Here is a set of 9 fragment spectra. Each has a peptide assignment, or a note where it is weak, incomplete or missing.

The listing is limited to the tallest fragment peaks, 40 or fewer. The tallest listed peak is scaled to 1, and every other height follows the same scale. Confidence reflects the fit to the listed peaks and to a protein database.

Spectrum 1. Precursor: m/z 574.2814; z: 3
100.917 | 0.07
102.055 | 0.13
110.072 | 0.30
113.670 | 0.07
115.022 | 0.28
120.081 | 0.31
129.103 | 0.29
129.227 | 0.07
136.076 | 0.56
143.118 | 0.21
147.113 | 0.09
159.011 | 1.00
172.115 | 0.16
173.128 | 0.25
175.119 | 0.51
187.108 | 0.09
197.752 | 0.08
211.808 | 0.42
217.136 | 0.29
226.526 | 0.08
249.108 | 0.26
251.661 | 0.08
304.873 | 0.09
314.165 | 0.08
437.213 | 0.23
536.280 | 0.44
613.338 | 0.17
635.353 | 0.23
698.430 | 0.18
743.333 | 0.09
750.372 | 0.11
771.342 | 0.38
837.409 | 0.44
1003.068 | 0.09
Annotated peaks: none made
Plausible peptides: unassigned

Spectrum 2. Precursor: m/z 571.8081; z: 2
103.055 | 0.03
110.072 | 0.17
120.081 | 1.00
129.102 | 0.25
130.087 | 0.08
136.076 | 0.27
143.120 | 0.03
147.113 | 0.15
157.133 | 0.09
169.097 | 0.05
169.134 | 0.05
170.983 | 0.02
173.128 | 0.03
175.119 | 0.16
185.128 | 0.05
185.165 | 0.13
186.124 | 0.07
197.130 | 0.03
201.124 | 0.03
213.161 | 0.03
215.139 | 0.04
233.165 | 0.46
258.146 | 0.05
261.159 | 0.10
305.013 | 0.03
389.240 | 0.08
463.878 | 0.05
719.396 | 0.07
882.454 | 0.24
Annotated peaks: 120.081 imm. F; 129.102 y1-H2O; 130.087 y1-NH3; 136.076 imm. Y; 147.113 y1; 185.165 int. VI-CO; 213.161 int. VI; 233.165 a2; 258.146 y2-H2O; 261.159 b2; 389.240 y3; 719.396 y7; 882.454 y8
Plausible peptides: {"FLYGSSVIEK": "good, 85%"}
Modified residues: none
Calculated monoisotopic mass: 1141.6019 Da
Bonds covered: 4 of 9
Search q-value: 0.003

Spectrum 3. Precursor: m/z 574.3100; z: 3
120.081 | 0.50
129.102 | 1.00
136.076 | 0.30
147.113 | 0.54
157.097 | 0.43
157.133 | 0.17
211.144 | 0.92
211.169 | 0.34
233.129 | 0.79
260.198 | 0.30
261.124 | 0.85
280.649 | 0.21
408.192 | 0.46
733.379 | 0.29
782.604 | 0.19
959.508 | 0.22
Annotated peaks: 120.081 imm. F; 129.102 a2; 136.076 imm. Y; 147.113 y1; 157.097 b2; 233.129 int. PY-CO; 260.198 y2; 261.124 int. PY; 408.192 int. PYF; 733.379 y12²⁺; 959.508 y8
Plausible peptides: {"VGVPYFVSEKPEELK": "good, 90%"}
Modified residues: none
Calculated monoisotopic mass: 1719.9083 Da
Bonds covered: 5 of 14
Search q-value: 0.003

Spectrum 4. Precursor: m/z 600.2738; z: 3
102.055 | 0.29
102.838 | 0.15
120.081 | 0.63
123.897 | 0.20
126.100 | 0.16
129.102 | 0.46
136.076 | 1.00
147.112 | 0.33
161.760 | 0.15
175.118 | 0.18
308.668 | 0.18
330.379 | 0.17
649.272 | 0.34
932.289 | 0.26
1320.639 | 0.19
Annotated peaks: 102.055 imm. E; 129.102 y1-H2O; 136.076 imm. Y; 147.112 y1
Plausible peptides: {"TTVYM[+15.9949]VDYTSTTSGEK": "tentative, 60%"}

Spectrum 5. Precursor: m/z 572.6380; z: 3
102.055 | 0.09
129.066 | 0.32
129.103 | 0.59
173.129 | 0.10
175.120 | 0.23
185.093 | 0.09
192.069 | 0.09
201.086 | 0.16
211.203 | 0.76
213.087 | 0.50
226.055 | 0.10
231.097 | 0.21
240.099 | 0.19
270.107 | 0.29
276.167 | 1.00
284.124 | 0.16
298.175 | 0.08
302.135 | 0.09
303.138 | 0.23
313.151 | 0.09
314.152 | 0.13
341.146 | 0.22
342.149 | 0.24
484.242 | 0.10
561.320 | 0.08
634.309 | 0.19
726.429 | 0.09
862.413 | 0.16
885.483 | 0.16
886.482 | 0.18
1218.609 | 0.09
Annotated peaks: 102.055 imm. E; 175.120 y1; 276.167 y2; 298.175 int. PSL; 484.242 int. PSLAD; 634.309 y5; 862.413 y7; 1218.609 y10
Plausible peptides: {"KPSLADIQEVDKDTR selected as M+1": "good, 90%"}
Modified residues: none
Calculated monoisotopic mass: 1713.8897 Da
Bonds covered: 5 of 14

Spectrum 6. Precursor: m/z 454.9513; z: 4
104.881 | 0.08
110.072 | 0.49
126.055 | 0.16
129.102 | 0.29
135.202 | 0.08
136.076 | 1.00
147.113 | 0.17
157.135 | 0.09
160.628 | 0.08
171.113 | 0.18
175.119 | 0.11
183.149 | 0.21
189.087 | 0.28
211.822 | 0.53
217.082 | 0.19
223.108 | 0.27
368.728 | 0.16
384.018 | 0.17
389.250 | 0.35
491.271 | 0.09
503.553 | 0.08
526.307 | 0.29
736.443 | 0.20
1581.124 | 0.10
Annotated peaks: none made
Plausible peptides: unidentified

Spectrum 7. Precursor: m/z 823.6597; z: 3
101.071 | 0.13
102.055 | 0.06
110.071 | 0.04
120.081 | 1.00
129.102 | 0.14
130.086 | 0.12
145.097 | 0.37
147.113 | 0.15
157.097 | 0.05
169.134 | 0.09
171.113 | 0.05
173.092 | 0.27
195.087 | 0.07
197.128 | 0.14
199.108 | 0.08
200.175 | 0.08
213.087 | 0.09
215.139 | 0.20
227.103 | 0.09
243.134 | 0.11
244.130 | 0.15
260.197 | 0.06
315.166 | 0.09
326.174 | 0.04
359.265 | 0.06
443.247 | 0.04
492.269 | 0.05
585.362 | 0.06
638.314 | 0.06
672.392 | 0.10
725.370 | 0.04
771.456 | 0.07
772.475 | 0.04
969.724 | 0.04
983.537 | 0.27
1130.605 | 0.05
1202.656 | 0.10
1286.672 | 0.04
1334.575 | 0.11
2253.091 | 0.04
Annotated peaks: none made
Plausible peptides: unknown

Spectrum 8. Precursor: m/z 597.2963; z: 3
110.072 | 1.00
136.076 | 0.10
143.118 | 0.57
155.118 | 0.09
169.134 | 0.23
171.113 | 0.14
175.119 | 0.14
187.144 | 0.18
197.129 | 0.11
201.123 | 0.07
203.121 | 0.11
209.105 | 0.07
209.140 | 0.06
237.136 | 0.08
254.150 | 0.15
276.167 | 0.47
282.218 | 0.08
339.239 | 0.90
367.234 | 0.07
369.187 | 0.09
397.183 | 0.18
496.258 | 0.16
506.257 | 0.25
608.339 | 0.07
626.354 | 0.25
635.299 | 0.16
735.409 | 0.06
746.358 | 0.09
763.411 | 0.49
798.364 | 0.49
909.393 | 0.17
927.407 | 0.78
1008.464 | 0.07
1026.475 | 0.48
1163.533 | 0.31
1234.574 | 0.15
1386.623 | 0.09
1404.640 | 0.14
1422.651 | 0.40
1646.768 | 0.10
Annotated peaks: none made
Plausible peptides: unidentified

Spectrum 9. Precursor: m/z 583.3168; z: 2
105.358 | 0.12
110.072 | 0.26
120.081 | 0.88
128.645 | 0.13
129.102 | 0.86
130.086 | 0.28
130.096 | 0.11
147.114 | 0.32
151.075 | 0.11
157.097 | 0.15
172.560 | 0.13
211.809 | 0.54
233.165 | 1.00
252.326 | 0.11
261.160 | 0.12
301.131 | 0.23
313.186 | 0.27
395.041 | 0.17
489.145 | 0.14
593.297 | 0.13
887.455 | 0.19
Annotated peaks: none made
Plausible peptides: no confident match

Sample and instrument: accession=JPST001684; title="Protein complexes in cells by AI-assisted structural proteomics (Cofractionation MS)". The sample material stems from Bacillus subtilis subsp. subtilis str. 168. Protease for the digest: trypsin. Acquired on Q Exactive.